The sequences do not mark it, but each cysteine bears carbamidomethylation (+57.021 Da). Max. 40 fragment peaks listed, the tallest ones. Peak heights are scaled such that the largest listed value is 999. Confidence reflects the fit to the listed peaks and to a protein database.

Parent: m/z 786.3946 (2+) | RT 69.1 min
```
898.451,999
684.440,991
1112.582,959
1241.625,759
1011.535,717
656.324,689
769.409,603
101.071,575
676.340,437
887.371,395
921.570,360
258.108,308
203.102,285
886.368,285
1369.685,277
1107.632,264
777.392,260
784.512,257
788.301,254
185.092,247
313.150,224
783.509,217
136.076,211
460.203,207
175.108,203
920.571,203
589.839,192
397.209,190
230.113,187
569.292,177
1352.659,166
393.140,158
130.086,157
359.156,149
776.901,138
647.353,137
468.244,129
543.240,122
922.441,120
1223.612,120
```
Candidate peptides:
  TTQETLELSTASYK	high
Chemical formula: C67H110N16O27
Precursor error: +1.3 ppm
Share of listed intensity explained: 70%
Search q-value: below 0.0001
Measured neutral mass: 1570.775 Da
Order taken from the database: S12-K14
Annotation: 397.209 (y3), 468.244 (y4), 569.292 (y5), 656.324 (y6), 769.409 (y7), 898.451 (y8), 1011.535 (y9), 1112.582 (y10), 1241.625 (y11), 1369.685 (y12), 203.102 (b2), 460.203 (b4), 130.086 (y1-NH3), 1223.612 (y11-H2O), 1352.659 (y12-NH3), 676.340 (y12-H2O 2+), 185.092 (b2-H2O), 313.150 (b3-H2O), 543.240 (b5-H2O), 175.108 (a2), 777.392 (precursor-H2O 2+), 230.113 (internal-TQ), 258.108 (internal-QE), 359.156 (internal-TQE), 101.071 (imm Q), 136.076 (imm Y)

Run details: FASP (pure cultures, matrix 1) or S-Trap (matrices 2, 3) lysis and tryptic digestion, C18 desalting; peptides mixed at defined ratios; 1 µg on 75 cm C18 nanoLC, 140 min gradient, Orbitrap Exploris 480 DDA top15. The sample was digested using trypsin. Instrument: Orbitrap Exploris 480 (fragmentation by HCD).